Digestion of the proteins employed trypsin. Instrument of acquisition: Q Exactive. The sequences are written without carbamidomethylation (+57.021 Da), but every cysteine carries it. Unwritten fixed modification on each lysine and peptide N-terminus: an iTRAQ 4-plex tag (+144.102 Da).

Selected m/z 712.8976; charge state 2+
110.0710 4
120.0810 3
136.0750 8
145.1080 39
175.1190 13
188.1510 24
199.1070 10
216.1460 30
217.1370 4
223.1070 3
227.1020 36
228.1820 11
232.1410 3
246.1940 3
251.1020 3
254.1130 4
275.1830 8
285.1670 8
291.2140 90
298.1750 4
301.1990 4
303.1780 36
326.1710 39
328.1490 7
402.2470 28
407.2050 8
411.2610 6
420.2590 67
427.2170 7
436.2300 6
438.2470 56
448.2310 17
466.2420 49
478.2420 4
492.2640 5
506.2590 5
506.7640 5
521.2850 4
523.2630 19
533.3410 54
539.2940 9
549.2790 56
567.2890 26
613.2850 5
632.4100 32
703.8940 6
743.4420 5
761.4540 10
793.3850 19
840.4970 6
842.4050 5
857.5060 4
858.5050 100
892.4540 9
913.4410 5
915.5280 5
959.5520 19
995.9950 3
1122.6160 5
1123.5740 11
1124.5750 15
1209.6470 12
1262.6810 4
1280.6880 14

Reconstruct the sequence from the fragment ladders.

With a charge of 2+, the precursor at m/z 712.8976 amounts to 1423.781 Da as a neutral molecule.

y ions read from the C-terminal end; the starting point is water plus a proton (19.018):
y1 291.2140: +272.1962 = K(+144.10)
y2 420.2590: +129.0450 = E
y3 533.3410: +113.0820 = L/I
y4 632.4100: +99.0690 = V
y5 761.4540: +129.0440 = E
y6 858.5050: +97.0510 = P
y7 959.5520: +101.0470 = T
y8 1122.6160: +163.0640 = Y
y9 1209.6470: +87.0310 = S
Subtracting the last y ion from MH+: 215.14 = A with the terminal +144.10

Series: b; read from: N-terminus; start: a proton (1.007):
b1 216.1460: +215.1387 = A with the terminal +144.10
b2 303.1780: +87.0320 = S
b3 466.2420: +163.0640 = Y
b4 567.2890: +101.0470 = T
b6 793.3850: +226.0960 = a gap that could be E + P
b7 892.4540: +99.0690 = V
What remains between the final b ion and the whole peptide (MH+, less water)? 514.32 = residues not identified by this step

For the matched peptide, ASYTPEVIEK, the calculated mass is 1423.780 Da. These steps cannot tell L from I.

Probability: 0.99
Fragment ions: 136.0750: Imm-Y; 145.1080: intact tag; 188.1510: a1+; 199.1070: internal TP; 216.1460: b1+; 223.1070: internal SY-CO; 227.1020: internal PE; 251.1020: internal SY; 275.1830: a2+; 285.1670: b2-H2O+; 291.2140: y1+; 303.1780: b2+; 326.1710: internal PEV; 328.1490: internal TPE; 402.2470: y2-H2O+; 420.2590: y2+; 427.2170: internal TPEV; 438.2470: a3+; 448.2310: b3-H2O+; 466.2420: b3+; 533.3410: y3+; 539.2940: a4+; 549.2790: b4-H2O+; 567.2890: b4+; 632.4100: y4+; 703.8940: parent-H2O++; 743.4420: y5-H2O+; 761.4540: y5+; 793.3850: b6+; 840.4970: y6-H2O+; 858.5050: y6+; 892.4540: b7+; 959.5520: y7+; 1122.6160: y8+; 1209.6470: y9+